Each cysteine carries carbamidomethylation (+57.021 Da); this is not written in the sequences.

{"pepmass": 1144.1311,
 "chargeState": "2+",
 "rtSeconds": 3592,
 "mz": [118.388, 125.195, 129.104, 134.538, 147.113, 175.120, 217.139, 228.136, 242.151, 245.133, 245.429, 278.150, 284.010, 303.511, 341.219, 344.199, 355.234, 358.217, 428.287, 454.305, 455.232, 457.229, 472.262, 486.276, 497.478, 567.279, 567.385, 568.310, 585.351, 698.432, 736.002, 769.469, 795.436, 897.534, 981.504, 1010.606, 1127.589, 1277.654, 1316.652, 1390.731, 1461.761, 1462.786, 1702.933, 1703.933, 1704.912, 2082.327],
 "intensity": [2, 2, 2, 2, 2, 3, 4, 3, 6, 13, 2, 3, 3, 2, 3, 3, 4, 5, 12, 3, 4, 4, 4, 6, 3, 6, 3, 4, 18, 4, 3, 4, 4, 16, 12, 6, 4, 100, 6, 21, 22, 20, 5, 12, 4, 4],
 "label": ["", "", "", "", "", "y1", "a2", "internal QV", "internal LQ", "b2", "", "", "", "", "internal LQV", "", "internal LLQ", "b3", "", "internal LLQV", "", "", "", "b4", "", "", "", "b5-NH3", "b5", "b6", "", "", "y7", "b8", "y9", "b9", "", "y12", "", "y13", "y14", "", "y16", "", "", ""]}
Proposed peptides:
* MLLQVLQALPAQGESFTTLAR, 99%
Modifications: none; Chemical formula: C102H171N27O30S; Monoisotopic mass: 2286.2406 Da; Precursor mass error: +3.1 ppm; Bonds covered: 11 of 20; From protein: DNA-directed RNA polymerase, mitochondrial (POLRMT, O00411); Location: 482-502; Observed mass: 2286.248 Da

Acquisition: Organism(s): Homo sapiens. Cleaved with trypsin. These are HCD spectra.